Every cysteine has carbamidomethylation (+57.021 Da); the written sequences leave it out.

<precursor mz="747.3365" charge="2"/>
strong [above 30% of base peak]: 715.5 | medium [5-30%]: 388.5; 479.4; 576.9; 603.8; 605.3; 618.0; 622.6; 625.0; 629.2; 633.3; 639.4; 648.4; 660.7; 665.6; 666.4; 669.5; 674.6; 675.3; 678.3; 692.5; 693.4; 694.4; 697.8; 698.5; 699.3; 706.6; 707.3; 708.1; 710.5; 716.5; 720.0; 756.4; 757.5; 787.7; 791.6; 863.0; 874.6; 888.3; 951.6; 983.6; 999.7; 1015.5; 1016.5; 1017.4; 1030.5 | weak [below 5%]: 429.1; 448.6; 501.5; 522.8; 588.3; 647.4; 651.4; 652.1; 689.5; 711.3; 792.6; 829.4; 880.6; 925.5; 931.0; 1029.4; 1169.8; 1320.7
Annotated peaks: 756.4 (y7), 1015.5 (y9 +CV), 576.9 (y10²⁺ +H), 697.8 (y13²⁺ +GQG), 479.4 (b5), 639.4 (b6 +C), 1029.4 (b10), 674.6 (b13²⁺ +GFN), 651.4 (y6-H2O), 710.5 (a7), 669.5 (y6 or y12²⁺), 1016.5 (y9+i)
Potential peptides:
1. VGQGHCVSGM(+15.99)GFNK	very strong, 99%
PTMs: oxidation on M10
Chemical formula: C61H96N20O20S2
Protein: Fibrillin-2 (FBN2, P35556)
Protein positions: 2728-2741
Taxon: Homo sapiens
Measured neutral mass: 1492.658 Da
Order taken from the database: G2-G4, S8-M10, G11-N13

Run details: This sample is of Homo sapiens origin. Cleavage enzyme: trypsin. Which instrument? LTQ Orbitrap Velos. Low-resolution MS/MS; allow 0.5 m/z on fragment masses.